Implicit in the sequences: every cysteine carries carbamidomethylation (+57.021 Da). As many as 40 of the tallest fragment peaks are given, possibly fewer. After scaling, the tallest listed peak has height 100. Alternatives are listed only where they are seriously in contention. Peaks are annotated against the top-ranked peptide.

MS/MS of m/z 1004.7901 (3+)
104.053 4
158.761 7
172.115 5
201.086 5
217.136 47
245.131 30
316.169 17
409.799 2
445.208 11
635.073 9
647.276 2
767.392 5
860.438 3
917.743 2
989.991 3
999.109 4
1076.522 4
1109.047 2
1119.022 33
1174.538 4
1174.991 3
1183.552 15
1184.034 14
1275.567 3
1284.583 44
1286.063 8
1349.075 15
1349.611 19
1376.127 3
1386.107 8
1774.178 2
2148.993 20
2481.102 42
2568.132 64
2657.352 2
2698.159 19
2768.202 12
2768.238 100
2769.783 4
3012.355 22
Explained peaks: 767.392: y13^2+; 860.438: y15^2+ +SV; 1119.022: y20^2+; 1183.552: y21^2+ +E; 2481.102: y22 +D; 2568.132: y23 +S; 1284.583: y23^2+; 2768.238: y25 +AE; 245.131: b2 +ML; 316.169: b3 +A; 445.208: b4 +E; 647.276: b6 +SD; 1174.538: y21-18^2+; 1275.567: y23-18^2+; 1376.127: y25-17^2+; 217.136: a2; 999.109: parent-17^3+; 3012.355: parent; 201.086: internal AE; 104.053: immonium M
Potential peptides:
1. MLAESDESGDEESVSQTDKTELQNTLR, 90%
Modified residues: none | Elemental formula: C120H198N34O54S | Calculated monoisotopic mass: 3011.3513 Da | Precursor mass error: -0.9 ppm | Share of listed intensity explained: 74% | Backbone bonds with an ion: 8 of 26 | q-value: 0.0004 | Protein match: Oxysterol-binding protein 1 (OSBP, P22059) | Protein positions: 186-212 | Observed mass: 3011.348 Da | Residues whose order the peaks leave open: M1-L2, S8-E12, S13-V14, S15-R27

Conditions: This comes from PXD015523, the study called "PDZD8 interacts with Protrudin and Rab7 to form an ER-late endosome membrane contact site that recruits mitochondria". Sample origin: Homo sapiens. Recorded for this sample: strain: HCT116; material: cells; treatment: DSP crosslinking; extract: immunoprecipitation, on-bead tryptic digest. Protease: trypsin. The mass spectrometer used for acquisition was Q Exactive Plus. Fragment peaks have been charge-reduced to 1+ wherever their charge could be determined.